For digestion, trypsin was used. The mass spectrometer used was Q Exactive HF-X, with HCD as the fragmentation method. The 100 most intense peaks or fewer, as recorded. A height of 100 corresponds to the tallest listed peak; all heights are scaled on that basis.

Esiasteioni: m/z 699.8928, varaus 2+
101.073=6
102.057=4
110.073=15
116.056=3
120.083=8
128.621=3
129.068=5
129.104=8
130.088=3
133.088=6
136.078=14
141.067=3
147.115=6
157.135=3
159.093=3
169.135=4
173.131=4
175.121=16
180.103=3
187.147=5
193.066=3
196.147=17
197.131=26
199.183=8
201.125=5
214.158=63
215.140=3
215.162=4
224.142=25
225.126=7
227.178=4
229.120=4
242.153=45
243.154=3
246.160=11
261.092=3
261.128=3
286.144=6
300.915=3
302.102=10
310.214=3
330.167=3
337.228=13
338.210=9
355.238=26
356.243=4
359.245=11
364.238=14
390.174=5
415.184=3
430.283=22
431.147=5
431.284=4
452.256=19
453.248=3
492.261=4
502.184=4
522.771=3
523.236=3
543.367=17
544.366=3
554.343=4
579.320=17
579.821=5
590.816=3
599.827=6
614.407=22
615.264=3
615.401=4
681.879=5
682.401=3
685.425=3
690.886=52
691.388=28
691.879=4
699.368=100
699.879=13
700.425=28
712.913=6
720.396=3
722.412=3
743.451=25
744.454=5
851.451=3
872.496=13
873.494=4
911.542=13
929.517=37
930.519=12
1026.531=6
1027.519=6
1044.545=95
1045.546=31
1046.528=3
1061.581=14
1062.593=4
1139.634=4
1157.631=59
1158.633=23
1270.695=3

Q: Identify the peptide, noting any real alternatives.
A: QLLN(deam)GEEALALAR - 0.99

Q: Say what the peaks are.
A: y1 = 175.121, y2 = 246.160, y3 = 359.245, y4 = 430.283, y5 = 543.367, y6 = 614.407, y7 = 743.451, y8 = 872.496, y9 = 929.517, y10 = 1044.545, y10(2+) = 522.771, y11 = 1157.631, y11(2+) = 579.320, b2 = 242.153, b3 = 355.238, y10-H2O = 1026.531, y10-NH3 = 1027.519, b2-H2O = 224.142, b2-NH3 = 225.126, b3-H2O = 337.228, b3-NH3 = 338.210, b4-H2O = 452.256, a1 = 101.073, a2 = 214.158, precursor-H2O(2+) = 690.886, internal-LL-CO = 199.183, internal-LN(deam)-CO = 201.125, internal-LL = 227.178, internal-LN(deam) = 229.120, internal-LN(deam)G = 286.144, internal-N(deam)GE = 302.102, internal-LN(deam)GE = 415.184, internal-N(deam)GEE = 431.147, imm E = 102.057, a2 iso1 = 215.162, b2 iso1 = 243.154, b3 iso1 = 356.243, y4 iso1 = 431.284, y5 iso1 = 544.366, y11(2+) iso1 = 579.821, precursor-H2O(2+) iso1 = 691.388, y7 iso1 = 744.454, y8 iso1 = 873.494, y9 iso1 = 930.519, y10 iso1 = 1045.546, y11 iso1 = 1158.633

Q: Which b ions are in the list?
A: b2 and b3.